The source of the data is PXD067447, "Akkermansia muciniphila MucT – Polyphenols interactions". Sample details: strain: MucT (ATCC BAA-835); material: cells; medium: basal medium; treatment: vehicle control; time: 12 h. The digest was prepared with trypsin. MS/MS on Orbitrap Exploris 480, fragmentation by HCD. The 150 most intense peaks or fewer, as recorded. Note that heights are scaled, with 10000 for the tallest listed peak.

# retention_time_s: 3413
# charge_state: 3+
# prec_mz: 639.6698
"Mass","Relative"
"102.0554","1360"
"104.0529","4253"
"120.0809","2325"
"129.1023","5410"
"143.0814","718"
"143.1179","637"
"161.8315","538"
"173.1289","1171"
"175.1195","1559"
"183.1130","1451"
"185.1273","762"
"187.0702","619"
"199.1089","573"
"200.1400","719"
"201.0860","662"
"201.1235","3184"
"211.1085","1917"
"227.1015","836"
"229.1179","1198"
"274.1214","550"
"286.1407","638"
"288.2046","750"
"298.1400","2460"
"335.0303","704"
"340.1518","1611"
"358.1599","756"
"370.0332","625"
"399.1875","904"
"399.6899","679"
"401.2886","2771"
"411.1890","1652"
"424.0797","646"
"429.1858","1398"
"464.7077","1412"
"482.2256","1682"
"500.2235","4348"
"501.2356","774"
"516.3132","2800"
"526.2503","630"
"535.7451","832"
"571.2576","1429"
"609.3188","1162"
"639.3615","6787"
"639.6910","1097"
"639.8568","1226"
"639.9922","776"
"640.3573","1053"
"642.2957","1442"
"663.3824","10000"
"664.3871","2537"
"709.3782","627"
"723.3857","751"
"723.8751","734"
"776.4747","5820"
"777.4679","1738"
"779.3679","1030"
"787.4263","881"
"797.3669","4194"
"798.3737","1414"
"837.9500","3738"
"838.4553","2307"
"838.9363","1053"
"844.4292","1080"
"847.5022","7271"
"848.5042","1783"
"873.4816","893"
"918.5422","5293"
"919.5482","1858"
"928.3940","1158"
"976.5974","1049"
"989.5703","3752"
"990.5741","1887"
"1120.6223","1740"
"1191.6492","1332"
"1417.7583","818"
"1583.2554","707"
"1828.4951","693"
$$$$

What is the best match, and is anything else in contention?
EVEAAPEAMAAALFDLLR
Conf.: 90%
Other candidates: none

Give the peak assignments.
| m/z | ion |
|---|---|
| 102.06 | a1+ |
| 104.05 | immonium M |
| 120.08 | immonium F |
| 143.08 | internal AA |
| 175.12 | y1+ |
| 185.13 | internal AL |
| 199.11 | internal PE-CO |
| 201.09 | internal EA |
| 201.12 | a2+ |
| 211.11 | b2-H2O+ |
| 227.10 | internal PE |
| 229.12 | b2+ |
| 274.12 | internal AMA |
| 288.20 | y2+ |
| 298.14 | internal APE |
| 340.15 | b3-H2O+ |
| 358.16 | b3+ |
| 401.29 | y3+ |
| 411.19 | b4-H2O+ |
| 482.23 | b5-H2O+ |
| 516.31 | y4+ |
| 571.26 | internal PEAMAA |
| 663.38 | y5+ |
| 664.39 | y5+ isotope |
| 709.38 | y13++ |
| 776.47 | y6+ |
| 779.37 | b8-H2O+ |
| 797.37 | b8+ |
| 798.37 | b8+ isotope |
| 847.50 | y7+ |
| 848.50 | y7+ isotope |
| 918.54 | y8+ |
| 919.55 | y8+ isotope |
| 928.39 | b9+ |
| 989.57 | y9+ |
| 990.57 | y9+ isotope |
| 1120.62 | y10+ |
| 1191.65 | y11+ |
| 1417.76 | y13+ |